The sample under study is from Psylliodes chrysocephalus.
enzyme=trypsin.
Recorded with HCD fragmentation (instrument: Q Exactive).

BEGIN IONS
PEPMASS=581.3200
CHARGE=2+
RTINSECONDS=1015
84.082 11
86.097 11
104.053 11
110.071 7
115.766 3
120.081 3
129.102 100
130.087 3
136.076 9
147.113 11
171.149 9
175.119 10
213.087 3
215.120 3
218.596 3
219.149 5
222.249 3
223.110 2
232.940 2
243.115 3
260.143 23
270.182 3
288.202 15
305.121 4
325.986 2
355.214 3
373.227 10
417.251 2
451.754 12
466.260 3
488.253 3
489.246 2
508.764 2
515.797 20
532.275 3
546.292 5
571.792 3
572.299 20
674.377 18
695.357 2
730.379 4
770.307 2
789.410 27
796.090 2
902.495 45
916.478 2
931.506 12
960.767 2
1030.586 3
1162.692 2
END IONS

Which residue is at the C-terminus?
R, that is, arginine.

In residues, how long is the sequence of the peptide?
It contains 9 residues.

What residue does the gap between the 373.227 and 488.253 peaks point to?
A residue mass of 115.027, that of aspartate (D), matches the observed gap of 115.026.

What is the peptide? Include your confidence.
#1 MKIDKEELR - 99%

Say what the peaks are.
175.119 [y1+], 288.202 [y2+], 417.251 [y3+], 546.292 [y4+], 674.377 [y5+], 789.410 [y6+], 902.495 [y7+], 451.754 [y7++], 1030.586 [y8+], 515.797 [y8++], 260.143 [b2+], 373.227 [b3+], 488.253 [b4+], 243.115 [b2-NH3+], 355.214 [b3-H2O+], 84.082 [imm(K-NH3)], 86.097 [imm(L/I)], 104.053 [imm(M)]

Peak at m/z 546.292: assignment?
The peak at m/z 546.292 is the ion y4+, which here means the last 4 residues (EELR), charge 1+.

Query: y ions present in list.
y1, y2, y3, y4, y5, y6, y7 and y8.